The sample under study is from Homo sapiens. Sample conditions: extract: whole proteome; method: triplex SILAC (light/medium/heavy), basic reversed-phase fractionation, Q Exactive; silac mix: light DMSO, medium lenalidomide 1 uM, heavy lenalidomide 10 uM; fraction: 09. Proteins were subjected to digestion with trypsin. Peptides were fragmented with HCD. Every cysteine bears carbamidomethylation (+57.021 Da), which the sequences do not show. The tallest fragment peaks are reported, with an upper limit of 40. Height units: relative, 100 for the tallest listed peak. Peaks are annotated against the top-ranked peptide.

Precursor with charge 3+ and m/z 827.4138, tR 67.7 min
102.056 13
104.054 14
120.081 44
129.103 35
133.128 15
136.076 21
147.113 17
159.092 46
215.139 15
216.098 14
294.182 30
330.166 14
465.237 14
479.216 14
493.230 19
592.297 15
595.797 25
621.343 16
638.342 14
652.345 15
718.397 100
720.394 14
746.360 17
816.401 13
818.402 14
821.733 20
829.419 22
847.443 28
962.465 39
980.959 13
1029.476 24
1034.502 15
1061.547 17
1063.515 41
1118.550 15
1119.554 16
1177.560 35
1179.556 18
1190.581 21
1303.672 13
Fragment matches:
* 147.113 = y1
* 294.182 = y2
* 621.343 = y5
* 718.397 = y6
* 847.443 = y7
* 1063.515 = y9
* 1177.560 = y10
* 962.465 = b8
* 1061.547 = b9
* 1190.581 = b10
* 595.797 = b10^2
* 1303.672 = b11
* 652.345 = b11^2
* 129.103 = y1-H2O
* 821.733 = prec-NH3^3
* 216.098 = NT internal
* 102.056 = Imm-E
* 104.054 = Imm-M
* 120.081 = Imm-F
* 159.092 = Imm-W
Interpretation: WGKEKFEGVELNTDEPPMVFK
Confidence: 0.99
Molecular formula: C114H170N26O34S; Mass error: +4.1 ppm; Bonds covered: 10 of 20; Protein: Ubiquitin carboxyl-terminal hydrolase 14 (USP14, P54578); Position in protein: 10-30; Precursor neutral mass: 2479.220 Da; Order taken from the database: W1-G8, T13-D14, P17-V19